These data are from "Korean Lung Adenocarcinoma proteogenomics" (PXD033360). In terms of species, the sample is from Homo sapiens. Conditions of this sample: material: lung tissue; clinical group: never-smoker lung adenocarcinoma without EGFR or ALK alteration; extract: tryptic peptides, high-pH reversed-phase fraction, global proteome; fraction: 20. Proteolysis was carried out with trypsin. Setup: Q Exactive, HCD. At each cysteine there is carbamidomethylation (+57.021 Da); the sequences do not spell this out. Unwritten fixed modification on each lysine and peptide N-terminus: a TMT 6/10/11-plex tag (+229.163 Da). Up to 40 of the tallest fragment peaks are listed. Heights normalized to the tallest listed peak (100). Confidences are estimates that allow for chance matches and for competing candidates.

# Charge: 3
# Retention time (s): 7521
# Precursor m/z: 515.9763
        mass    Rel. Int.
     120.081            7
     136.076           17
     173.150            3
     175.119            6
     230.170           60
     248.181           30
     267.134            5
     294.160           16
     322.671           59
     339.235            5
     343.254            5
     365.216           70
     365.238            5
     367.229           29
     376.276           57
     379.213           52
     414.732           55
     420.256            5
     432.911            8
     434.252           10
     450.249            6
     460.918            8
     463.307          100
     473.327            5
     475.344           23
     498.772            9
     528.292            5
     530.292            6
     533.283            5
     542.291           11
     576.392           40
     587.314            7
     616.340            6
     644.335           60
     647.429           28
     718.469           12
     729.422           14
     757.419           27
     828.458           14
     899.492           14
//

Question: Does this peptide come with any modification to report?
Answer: No, nothing to report.

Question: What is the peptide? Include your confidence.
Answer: HYGGLAAALSK
Est. probability: 0.99

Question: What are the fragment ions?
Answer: y2 = 463.307, b4 = 644.335, whole tag = 230.170, b4²⁺ = 322.671, y1 = 376.276, b6²⁺ = 414.732, b5²⁺ = 379.213, y3 = 576.392, b1 = 367.229, y4 = 647.429, b5 = 757.419, imm(Y) = 136.076, b3²⁺ = 294.160, b7 = 899.492, a5 = 729.422, b6 = 828.458, y5 = 718.469, b3 = 587.314, b2 = 530.292, b7²⁺ = 450.249, a4 = 616.340, a1 = 339.235

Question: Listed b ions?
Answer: b1, b2, b3, b4, b5, b6 and b7.

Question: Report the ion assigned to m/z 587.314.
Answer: Ion b3 is the peak at m/z 587.314: the first 3 residues (HYG), charge 1+.

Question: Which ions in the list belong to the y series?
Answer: y1, y2, y3, y4 and y5.

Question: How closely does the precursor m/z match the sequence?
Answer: Computed m/z 515.9766, giving -0.6 ppm error.